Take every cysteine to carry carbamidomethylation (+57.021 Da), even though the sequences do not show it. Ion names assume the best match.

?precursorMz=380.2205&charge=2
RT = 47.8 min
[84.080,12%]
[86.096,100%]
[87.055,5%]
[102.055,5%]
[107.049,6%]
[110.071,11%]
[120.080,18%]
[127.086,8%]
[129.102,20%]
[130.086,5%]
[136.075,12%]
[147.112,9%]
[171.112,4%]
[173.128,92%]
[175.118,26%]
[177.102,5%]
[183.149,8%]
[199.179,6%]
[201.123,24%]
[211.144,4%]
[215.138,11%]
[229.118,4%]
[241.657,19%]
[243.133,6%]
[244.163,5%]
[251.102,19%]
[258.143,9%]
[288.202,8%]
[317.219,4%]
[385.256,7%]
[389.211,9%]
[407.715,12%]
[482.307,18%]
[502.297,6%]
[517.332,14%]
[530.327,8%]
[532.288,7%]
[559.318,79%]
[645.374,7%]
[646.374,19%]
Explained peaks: y1 175.118; y3 389.211; y4 502.297; y5 559.318; b2 201.123; b3 258.143; a2 173.128; LG internal 171.112; imm L/I 86.096
Shortlist:
  SLGLVDR - moderate
  SLGDVLR - very low
Another sequence also explains some of the peaks.
Observed mass: 758.426 Da

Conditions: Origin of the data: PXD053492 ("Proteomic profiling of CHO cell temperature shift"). Origin (species): Cricetulus griseus. Recorded for this sample: strain: CHO-K1 (monoclonal antibody producing); material: cells; medium: SFM-II; treatment: temperature shift to 31 °C. The enzyme used for digestion was trypsin. MS2 spectra: HCD, acquired on Orbitrap Eclipse.